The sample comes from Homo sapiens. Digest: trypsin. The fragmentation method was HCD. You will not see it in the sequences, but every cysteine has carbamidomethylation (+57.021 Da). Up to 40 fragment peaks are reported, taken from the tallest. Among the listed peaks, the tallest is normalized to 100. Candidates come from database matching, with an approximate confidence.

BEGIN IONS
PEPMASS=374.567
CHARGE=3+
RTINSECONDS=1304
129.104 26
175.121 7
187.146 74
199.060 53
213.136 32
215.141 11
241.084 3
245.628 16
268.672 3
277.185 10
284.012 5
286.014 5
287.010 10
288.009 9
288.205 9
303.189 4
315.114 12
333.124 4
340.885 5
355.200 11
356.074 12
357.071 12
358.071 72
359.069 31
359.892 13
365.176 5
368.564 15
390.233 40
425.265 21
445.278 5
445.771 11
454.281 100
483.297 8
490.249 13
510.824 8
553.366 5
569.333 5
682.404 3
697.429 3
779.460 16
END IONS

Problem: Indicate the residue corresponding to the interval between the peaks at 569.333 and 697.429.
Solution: The distance between the peaks is 128.096, which fits the residue mass of lysine (K), 128.095.

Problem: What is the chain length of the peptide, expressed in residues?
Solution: 9 residues.

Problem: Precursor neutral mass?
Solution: By the relation M = (m/z − 1.00728) × 3, M is 1120.679 Da.

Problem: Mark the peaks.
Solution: {"y1": 175.121, "y2": 288.205, "y3": 425.265, "y3++": 213.136, "y4": 553.366, "y4++": 277.185, "y5": 682.404, "y6": 779.460, "y6++": 390.233, "y7++": 454.281, "y7+++": 303.189, "y8++": 510.824, "y8+++": 340.885, "b2": 215.141, "b5": 569.333, "b6": 697.429, "y4-NH3++": 268.672, "y7-H2O++": 445.278, "y7-NH3++": 445.771, "a2": 187.146, "precursor-H2O+++": 368.564, "KPE internal": 355.200, "KPEK internal": 483.297}

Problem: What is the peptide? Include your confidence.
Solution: TIKPEKHLR (prob. 99%)